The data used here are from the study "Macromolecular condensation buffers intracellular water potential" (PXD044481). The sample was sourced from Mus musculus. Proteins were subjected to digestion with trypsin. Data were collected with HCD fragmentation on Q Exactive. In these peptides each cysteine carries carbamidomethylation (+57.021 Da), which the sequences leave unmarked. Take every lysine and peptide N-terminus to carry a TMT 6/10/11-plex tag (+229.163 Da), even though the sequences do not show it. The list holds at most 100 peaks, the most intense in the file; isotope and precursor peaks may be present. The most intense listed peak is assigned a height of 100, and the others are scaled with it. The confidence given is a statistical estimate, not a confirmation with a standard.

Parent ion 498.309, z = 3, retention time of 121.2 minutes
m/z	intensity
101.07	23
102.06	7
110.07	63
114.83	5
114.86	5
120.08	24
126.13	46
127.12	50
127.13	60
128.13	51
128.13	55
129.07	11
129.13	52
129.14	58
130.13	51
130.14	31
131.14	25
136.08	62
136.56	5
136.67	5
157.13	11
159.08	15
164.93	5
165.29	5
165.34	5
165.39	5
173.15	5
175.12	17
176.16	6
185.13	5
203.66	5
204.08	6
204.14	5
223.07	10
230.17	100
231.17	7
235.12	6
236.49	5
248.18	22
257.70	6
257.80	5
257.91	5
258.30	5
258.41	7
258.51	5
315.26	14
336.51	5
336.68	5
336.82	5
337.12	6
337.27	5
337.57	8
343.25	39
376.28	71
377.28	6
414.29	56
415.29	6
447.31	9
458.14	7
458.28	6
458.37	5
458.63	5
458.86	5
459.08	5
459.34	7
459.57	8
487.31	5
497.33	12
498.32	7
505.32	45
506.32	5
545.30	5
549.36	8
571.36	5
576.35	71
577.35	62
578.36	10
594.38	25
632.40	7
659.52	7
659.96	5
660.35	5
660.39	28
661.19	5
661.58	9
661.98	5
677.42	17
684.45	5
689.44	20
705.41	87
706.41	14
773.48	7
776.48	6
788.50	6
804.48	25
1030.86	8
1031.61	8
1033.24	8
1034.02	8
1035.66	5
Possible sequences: {"LAYQVLAEK": "secure, 99%"}
Mods: only the fixed ones; Formula: C64[13C]8H119N13[15N]2O18; Theoretical neutral mass: 1491.9067 Da; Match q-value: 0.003; Species: Mus musculus; Order taken from the database: Y3-Q4
Peak annotations: 101.07 -> Imm-Q, 102.06 -> Imm-E, 126.13 -> reporter, 127.12 -> reporter, 127.13 -> reporter, 128.13 -> reporter, 128.13 -> reporter, 129.13 -> reporter, 129.14 -> reporter, 130.13 -> reporter, 130.14 -> reporter, 131.14 -> reporter, 136.08 -> Imm-Y, 157.13 -> LA-28 internal, 185.13 -> LA internal, 230.17 -> tag ion, 231.17 -> tag ion M+1, 315.26 -> a1, 343.25 -> b1, 376.28 -> y1, 377.28 -> y1 M+1, 414.29 -> b2, 415.29 -> b2 M+1, 487.31 -> y2-18, 505.32 -> y2, 506.32 -> y2 M+1, 549.36 -> a3, 576.35 -> y3, 677.42 -> a4, 689.44 -> y4, 705.41 -> b4, 706.41 -> b4 M+1, 776.48 -> a5, 788.50 -> y5, 804.48 -> b5